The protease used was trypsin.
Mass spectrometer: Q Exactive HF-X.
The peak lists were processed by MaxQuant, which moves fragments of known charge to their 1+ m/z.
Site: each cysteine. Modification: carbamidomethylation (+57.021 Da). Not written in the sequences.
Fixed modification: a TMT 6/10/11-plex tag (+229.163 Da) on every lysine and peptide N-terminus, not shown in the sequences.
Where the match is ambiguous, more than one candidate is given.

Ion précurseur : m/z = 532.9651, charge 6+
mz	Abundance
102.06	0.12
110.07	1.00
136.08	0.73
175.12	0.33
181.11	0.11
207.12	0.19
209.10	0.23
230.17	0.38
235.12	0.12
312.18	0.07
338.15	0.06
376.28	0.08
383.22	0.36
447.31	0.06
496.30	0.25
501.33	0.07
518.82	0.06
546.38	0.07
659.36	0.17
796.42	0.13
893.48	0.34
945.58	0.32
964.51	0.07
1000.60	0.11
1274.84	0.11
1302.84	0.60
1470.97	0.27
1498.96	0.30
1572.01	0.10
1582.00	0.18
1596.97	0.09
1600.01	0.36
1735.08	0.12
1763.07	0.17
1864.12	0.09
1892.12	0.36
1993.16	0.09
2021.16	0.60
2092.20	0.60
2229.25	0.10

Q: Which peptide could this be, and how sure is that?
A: VSKGDKPVTYEEAHAPHYIAHR
P(correct): 0.99

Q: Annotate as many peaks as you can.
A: imm(E) (102.06), imm(H) (110.07), imm(Y) (136.08), y1 (175.12), int(AH-CO) (181.11), int(PH-CO) (207.12), int(AH) (209.10), cleaved tag (230.17), int(PH) (235.12), y2 (312.18), int(EAH) (338.15), y3 (383.22), y4 (496.30), y5 (659.36), y6 (796.42), y7 (893.48), b5 (945.58), y8 (964.51), a6 (1274.84), b6 (1302.84), a8 (1470.97), b8 (1498.96), a9 (1572.01), b9-H2O (1582.00), b9 (1600.01), a10 (1735.08), b10 (1763.07), a11 (1864.12), b11 (1892.12), a12 (1993.16), b12 (2021.16), b13 (2092.20), b14 (2229.25)

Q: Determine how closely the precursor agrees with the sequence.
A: m/z calculated: 532.9648. Resulting error: +0.7 ppm.